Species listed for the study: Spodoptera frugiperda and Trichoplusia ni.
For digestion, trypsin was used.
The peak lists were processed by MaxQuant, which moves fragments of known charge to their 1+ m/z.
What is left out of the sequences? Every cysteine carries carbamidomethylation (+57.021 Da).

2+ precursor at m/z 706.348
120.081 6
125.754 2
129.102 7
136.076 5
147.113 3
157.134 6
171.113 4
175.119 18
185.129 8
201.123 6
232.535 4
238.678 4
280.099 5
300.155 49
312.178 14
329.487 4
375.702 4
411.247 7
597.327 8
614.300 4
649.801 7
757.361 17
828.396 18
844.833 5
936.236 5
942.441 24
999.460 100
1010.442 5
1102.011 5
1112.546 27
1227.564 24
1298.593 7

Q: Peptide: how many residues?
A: Peptide length = 12 residues.

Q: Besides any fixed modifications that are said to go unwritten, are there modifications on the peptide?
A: None to report.

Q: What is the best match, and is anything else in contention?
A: IADLGNACWVHR (confidence 99%)

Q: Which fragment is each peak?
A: y1 at 175.119; y2 at 312.178; y3 at 411.247; y4 at 597.327; y5 at 757.361; y6 at 828.396; y7 at 942.441; y8 at 999.460; y9 at 1112.546; y10 at 1227.564; y11 at 1298.593; y11²⁺ at 649.801; b2 at 185.129; b3 at 300.155; a2 at 157.134; int. LG at 171.113

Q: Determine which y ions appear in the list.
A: y1, y2, y3, y4, y5, y6, y7, y8, y9, y10 and y11.

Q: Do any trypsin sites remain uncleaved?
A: Zero.

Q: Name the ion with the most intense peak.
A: m/z 999.460, ion y8, the last 8 residues (GNACWVHR), charge 1+.